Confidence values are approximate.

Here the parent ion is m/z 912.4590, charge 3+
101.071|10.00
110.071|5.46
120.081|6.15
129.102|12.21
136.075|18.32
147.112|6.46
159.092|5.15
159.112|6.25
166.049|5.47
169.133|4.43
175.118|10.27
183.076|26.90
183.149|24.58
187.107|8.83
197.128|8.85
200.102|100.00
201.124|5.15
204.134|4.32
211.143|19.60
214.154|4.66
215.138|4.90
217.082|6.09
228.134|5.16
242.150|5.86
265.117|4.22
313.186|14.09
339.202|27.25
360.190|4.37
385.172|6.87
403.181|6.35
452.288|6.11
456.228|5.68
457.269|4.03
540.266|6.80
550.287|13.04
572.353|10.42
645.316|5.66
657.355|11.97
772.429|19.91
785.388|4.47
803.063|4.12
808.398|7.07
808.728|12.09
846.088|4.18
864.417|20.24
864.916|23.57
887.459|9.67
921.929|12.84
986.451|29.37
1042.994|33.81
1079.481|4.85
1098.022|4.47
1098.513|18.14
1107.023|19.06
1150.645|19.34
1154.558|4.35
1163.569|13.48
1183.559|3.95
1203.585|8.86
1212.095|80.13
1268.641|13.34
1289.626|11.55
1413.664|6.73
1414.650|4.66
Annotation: 175.118 (y1 +R), 572.353 (y5), 772.429 (y7 +AE), 887.459 (y8 +D), 1413.664 (y13), 785.388 (y14^2+ +R), 864.417 (y16^2+ +AS), 921.929 (y17^2+ +D), 986.451 (y18^2+ +E), 1042.994 (y19^2+ +I), 1107.023 (y20^2+ +Q), 1163.569 (y21^2+ +L), 1212.095 (y22^2+ +P), 808.398 (y22^3+), 1268.641 (y23^2+ +L), 846.088 (y23^3+), 200.102 (b2 +AQ), 313.186 (b3 +L), 1098.022 (y20-H2O^2+), 1098.513 (y20-NH3^2+), 1154.558 (y21-H2O^2+), 1203.585 (y22-NH3^2+), 183.076 (b2-NH3), 183.149 (LP-CO internal), 211.143 (LP internal), 214.154 (QL-CO internal), 228.134 (LN internal), 242.150 (QL internal), 339.202 (QLP internal), 452.288 (QLPL internal), 101.071 (imm Q), 808.728 (y22^3+ iso1), 864.916 (y16^2+ iso1)
Top candidate: AQLPLQIEDASRPENADDAEGLNIR (prob. 0.99)
Backbone bonds with an ion: 14 of 24
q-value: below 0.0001
Species: Drosophila melanogaster
Stretches of unproven order: A1-Q2, A10-S11, P13-D17, A19-E20, G21-I24

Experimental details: organism=Drosophila melanogaster. The enzyme used for digestion was trypsin. Instrument = Q Exactive; fragmentation = HCD.